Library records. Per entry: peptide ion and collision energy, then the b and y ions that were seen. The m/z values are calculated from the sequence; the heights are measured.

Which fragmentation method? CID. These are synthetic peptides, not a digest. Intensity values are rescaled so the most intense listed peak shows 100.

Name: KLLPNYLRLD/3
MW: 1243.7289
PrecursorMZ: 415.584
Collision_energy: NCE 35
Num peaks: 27
134.045 3 y1
178.139 1 b3²⁺
202.119 1 y3²⁺
226.665 1 b4²⁺
242.186 2 b2
247.129 8 y2
258.661 18 y4²⁺
283.687 19 b5²⁺
340.192 22 y5²⁺
355.270 34 b3
365.218 27 b6²⁺
397.214 8 y6²⁺
403.230 100 y3
421.760 9 b7²⁺
445.740 21 y7²⁺
452.323 10 b4
499.811 9 b8²⁺
502.282 6 y8²⁺
516.314 90 y4
556.353 19 b9²⁺
558.824 2 y9²⁺
566.366 59 b5
679.377 27 y5
729.429 20 b6
793.420 1 y6
842.513 1 b7
890.473 1 y7

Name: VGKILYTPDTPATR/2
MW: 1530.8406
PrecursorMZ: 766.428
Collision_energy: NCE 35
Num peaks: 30
276.167 1 y2
285.192 8 b3
347.204 1 y3
379.196 1 y7²⁺
388.239 1 b7²⁺
398.276 30 b4
444.257 9 y4
494.279 1 b9²⁺
511.251 39 y9²⁺
511.360 39 b5
544.803 1 b10²⁺
545.304 46 y5
593.329 1 b11²⁺
624.335 1 y11²⁺
660.331 3 y6
674.424 56 b6
679.372 2 b13²⁺
688.383 17 y12²⁺
716.893 6 y13²⁺
757.384 69 y7
775.471 30 b7
858.432 83 y8
872.524 1 b8
987.551 22 b9
1021.495 100 y9
1088.599 6 b10
1134.579 72 y10
1247.663 25 y11
1256.688 1 b12
1357.736 2 b13

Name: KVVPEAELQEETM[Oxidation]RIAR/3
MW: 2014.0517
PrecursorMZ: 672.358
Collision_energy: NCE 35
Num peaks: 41
228.171 1 b2
246.156 1 y2
258.174 1 y4²⁺
277.171 1 b5²⁺
327.239 5 b3
359.240 1 y3
377.211 1 b7²⁺
382.216 1 y6²⁺
424.292 1 b4
446.737 1 y7²⁺
511.258 1 y8²⁺
515.341 3 y4
553.334 1 b5
562.303 1 b10²⁺
575.288 1 y9²⁺
624.372 1 b6
626.825 1 b11²⁺
631.830 3 y10²⁺
662.377 1 y5
677.348 1 b12²⁺
696.351 1 y11²⁺
731.870 2 y12²⁺
750.866 1 b13²⁺
753.414 1 b7
763.424 1 y6
796.391 2 y13²⁺
828.917 1 b14²⁺
844.917 100 y14²⁺
866.498 1 b8
885.459 1 b15²⁺
892.467 1 y7
894.451 46 y15²⁺
920.977 1 b16²⁺
943.986 36 y16²⁺
994.557 1 b9
1021.510 1 y8
1123.599 1 b10
1149.568 1 y9
1252.642 1 b11
1262.652 1 y10
1500.725 1 b13

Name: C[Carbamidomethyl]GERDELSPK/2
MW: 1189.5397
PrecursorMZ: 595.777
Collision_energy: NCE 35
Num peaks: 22
218.059 1 b2
244.166 41 y2
287.166 1 y5²⁺
309.619 1 b5²⁺
331.198 14 y3
347.102 3 b3
422.730 6 y7²⁺
430.682 2 b7²⁺
444.282 25 y4
474.198 3 b8²⁺
503.203 8 b4
515.762 3 y9²⁺
522.724 10 b9²⁺
573.324 32 y5
618.230 28 b5
688.351 3 y6
747.273 49 b6
844.452 7 y7
860.357 30 b7
947.389 100 b8
973.495 1 y8
1044.442 2 b9

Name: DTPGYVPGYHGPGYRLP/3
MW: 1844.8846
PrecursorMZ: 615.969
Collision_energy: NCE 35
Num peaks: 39
193.132 1 y3²⁺
217.082 1 b2
229.155 1 y2
303.174 1 y5²⁺
314.135 1 b3
351.700 1 y6²⁺
371.156 1 b4
380.211 1 y7²⁺
448.741 1 y8²⁺
530.272 1 y9²⁺
534.219 1 b5
544.246 100 b10²⁺
548.319 1 y4
558.783 1 y10²⁺
605.341 1 y5
607.309 4 y11²⁺
621.283 1 b12²⁺
633.288 1 b6
649.794 1 b13²⁺
656.844 6 y12²⁺
702.393 1 y6
730.341 1 b7
731.325 1 b14²⁺
738.375 3 y13²⁺
759.415 1 y7
766.886 2 y14²⁺
787.362 1 b8
809.376 1 b15²⁺
815.412 7 y15²⁺
865.918 1 b16²⁺
865.936 1 y16²⁺
896.474 1 y8
950.425 1 b9
1059.537 1 y9
1087.484 1 b10
1116.558 1 y10
1144.506 1 b11
1213.611 1 y11
1312.680 1 y12

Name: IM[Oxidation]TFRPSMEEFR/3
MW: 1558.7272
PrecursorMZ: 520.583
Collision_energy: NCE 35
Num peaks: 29
161.597 1 y2²⁺
175.119 1 y1
226.119 1 y3²⁺
261.127 14 b2
290.640 1 y4²⁺
322.187 18 y2
333.176 3 b5²⁺
356.160 1 y5²⁺
362.174 3 b3
381.702 1 b6²⁺
425.218 1 b7²⁺
448.203 1 y7²⁺
451.230 2 y3
490.738 2 b8²⁺
526.253 1 y8²⁺
555.260 3 b9²⁺
580.273 2 y4
599.787 19 y9²⁺
619.781 9 b10²⁺
650.311 100 y10²⁺
665.344 2 b5
711.313 1 y5
723.829 74 y11²⁺
762.397 1 b6
798.345 1 y6
849.429 1 b7
895.398 3 y7
980.469 1 b8
1109.512 1 b9

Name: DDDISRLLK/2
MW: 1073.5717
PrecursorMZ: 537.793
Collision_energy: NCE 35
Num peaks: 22
231.061 7 b2
260.197 5 y2
265.195 1 y4²⁺
308.711 1 y5²⁺
346.088 28 b3
351.656 1 b6²⁺
365.253 45 y6²⁺
373.281 5 y3
408.198 3 b7²⁺
422.766 100 y7²⁺
459.172 3 b4
464.740 1 b8²⁺
480.280 97 y8²⁺
529.382 54 y4
546.204 1 b5
616.414 45 y5
702.305 14 b6
729.498 17 y6
815.389 31 b7
844.525 10 y7
928.473 78 b8
959.552 1 y8

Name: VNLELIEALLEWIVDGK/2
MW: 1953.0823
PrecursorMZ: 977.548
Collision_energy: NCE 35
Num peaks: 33
319.161 13 y3
327.203 1 b3
418.230 12 y4
456.245 3 b4
480.263 2 y8²⁺
531.314 13 y5
569.329 4 b5
572.324 1 y10²⁺
682.413 8 b6
693.387 6 y12²⁺
717.393 48 y6
749.929 4 y13²⁺
811.456 6 b7
814.451 12 y14²⁺
846.436 83 y7
870.993 10 y15²⁺
882.493 11 b8
928.014 2 y16²⁺
959.520 100 y8
995.577 12 b9
1072.604 17 y9
1108.661 31 b10
1143.641 8 y10
1237.704 28 b11
1272.683 16 y11
1385.767 4 y12
1423.783 13 b12
1498.852 3 y13
1536.867 20 b13
1627.894 1 y14
1635.936 15 b14
1750.963 2 b15
1807.984 2 b16

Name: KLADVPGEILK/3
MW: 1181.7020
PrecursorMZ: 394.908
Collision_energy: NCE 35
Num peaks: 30
147.113 1 y1
157.115 1 b3²⁺
187.144 1 y3²⁺
214.629 1 b4²⁺
242.186 1 b2
251.665 1 y4²⁺
260.197 1 y2
264.163 5 b5²⁺
280.176 1 y5²⁺
312.689 5 b6²⁺
313.223 5 b3
328.703 100 y6²⁺
341.200 1 b7²⁺
373.281 2 y3
378.237 1 y7²⁺
405.721 1 b8²⁺
428.250 28 b4
462.263 2 b9²⁺
471.269 1 y9²⁺
502.324 1 y4
518.805 2 b10²⁺
527.319 59 b5
559.345 12 y5
624.372 1 b6
656.398 31 y6
681.393 1 b7
755.466 1 y7
810.436 1 b8
870.493 1 y8
923.520 1 b9

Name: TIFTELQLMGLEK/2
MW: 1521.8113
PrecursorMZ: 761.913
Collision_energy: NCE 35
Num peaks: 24
215.139 1 b2
276.155 7 y2
389.239 14 y3
446.261 72 y4
463.255 9 b4
466.268 1 y8²⁺
577.301 36 y5
581.313 2 y10²⁺
592.298 19 b5
654.847 64 y11²⁺
690.385 44 y6
705.382 100 b6
711.389 6 y12²⁺
818.444 49 y7
833.440 16 b7
931.528 42 y8
946.524 28 b8
1060.571 27 y9
1077.565 54 b9
1134.586 12 b10
1161.618 31 y10
1247.670 16 b11
1308.687 44 y11
1376.713 19 b12

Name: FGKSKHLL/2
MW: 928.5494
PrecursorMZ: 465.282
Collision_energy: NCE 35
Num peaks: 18
132.102 1 y1
205.097 3 b2
210.616 1 b4²⁺
245.186 11 y2
274.663 1 b5²⁺
299.190 1 y5²⁺
333.192 4 b3
382.245 18 y3
391.748 19 y7²⁺
399.735 100 b7²⁺
420.224 6 b4
510.340 3 y4
548.319 14 b5
597.372 16 y5
685.378 5 b6
725.467 3 y6
782.488 3 y7
798.462 2 b7